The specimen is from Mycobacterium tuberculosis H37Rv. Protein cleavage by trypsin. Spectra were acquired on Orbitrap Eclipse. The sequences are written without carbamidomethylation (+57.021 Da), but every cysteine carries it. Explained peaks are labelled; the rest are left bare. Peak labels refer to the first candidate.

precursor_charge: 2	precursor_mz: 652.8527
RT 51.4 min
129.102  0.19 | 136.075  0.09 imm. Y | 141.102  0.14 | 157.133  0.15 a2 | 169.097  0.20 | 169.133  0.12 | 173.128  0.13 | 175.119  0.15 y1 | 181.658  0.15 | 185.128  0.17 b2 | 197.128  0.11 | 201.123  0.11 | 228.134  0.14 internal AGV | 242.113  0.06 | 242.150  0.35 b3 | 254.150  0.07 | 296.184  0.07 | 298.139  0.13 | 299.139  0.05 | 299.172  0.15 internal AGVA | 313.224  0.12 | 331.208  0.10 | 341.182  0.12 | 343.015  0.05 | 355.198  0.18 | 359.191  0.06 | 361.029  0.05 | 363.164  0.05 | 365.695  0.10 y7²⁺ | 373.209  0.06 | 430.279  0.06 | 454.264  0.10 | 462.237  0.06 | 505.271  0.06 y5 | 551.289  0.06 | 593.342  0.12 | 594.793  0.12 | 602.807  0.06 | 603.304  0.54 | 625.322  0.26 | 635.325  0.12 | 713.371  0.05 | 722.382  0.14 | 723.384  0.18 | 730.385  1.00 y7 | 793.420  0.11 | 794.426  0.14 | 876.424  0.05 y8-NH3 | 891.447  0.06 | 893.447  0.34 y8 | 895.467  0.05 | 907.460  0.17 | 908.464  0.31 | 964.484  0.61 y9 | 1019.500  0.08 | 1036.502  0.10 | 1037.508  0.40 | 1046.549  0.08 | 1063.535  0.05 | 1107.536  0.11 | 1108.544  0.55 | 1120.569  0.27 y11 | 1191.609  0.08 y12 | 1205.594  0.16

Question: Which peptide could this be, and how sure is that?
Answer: IAGVAYPQGTTAR (0.99)
Likely co-fragmented peptide: VPAENAEYVGVR (2+, m/z 652.34): b2 197.128, y3 331.208, y4 430.279, y5 593.342, y6 722.382, y7 793.420, y8 907.460, y9 1036.502, y10 1107.536